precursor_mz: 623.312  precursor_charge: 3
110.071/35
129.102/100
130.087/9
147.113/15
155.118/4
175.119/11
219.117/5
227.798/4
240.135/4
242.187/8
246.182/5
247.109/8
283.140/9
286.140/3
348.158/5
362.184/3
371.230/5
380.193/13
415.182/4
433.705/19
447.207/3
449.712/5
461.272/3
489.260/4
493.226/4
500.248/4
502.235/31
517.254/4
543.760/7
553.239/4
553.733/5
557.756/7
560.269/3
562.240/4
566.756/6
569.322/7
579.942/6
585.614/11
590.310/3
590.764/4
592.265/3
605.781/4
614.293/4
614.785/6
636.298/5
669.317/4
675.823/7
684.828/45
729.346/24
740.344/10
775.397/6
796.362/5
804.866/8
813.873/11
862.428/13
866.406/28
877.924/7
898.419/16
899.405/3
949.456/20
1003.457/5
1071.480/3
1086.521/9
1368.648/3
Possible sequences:
1. IKEEPGQHSSGQENTVK	99%
Mods: none; Elemental formula: C77H126N24O30; Calculated monoisotopic mass: 1866.9072 Da; Matched intensity: 55%; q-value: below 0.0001; Species: Mus musculus; Precursor neutral mass: 1866.914 Da; Residues whose order the peaks leave open: G6-Q7, G11-Q12, N14-T15
Peaks accounted for: imm. H at 110.071 | y1-H2O at 129.102 | y1-NH3 at 130.087 | y1 at 147.113 | b2 at 242.187 | y2 at 246.182 | int PGQ at 283.140 | b3 at 371.230 | y4 at 461.272 | y10^2 at 543.760 | y16^3 at 585.614 | y5 at 590.310 | y12^2 at 636.298 | y13-H2O^2 at 675.823 | y13^2 at 684.828 | y14-H2O^2 at 740.344 | y7 at 775.397 | y15-H2O^2 at 804.866 | y15^2 at 813.873 | y8 at 862.428 | y16^2 at 877.924 | y9 at 949.456 | y10 at 1086.521 | y13 at 1368.648

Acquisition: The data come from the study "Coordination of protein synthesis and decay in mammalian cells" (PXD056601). Sample organism: Mus musculus. The study asks how changes in global protein synthesis rates alter protein degradation and dilution rates in mammalian cells. It combines live-cell imaging and modelling with label-free proteomics of mouse fibroblasts (NIH/3T3) and mouse embryonic stem cells (CGR8) treated with cycloheximide or DMSO vehicle. Digestion: trypsin. Spectra were recorded on Orbitrap Exploris 480 using HCD fragmentation.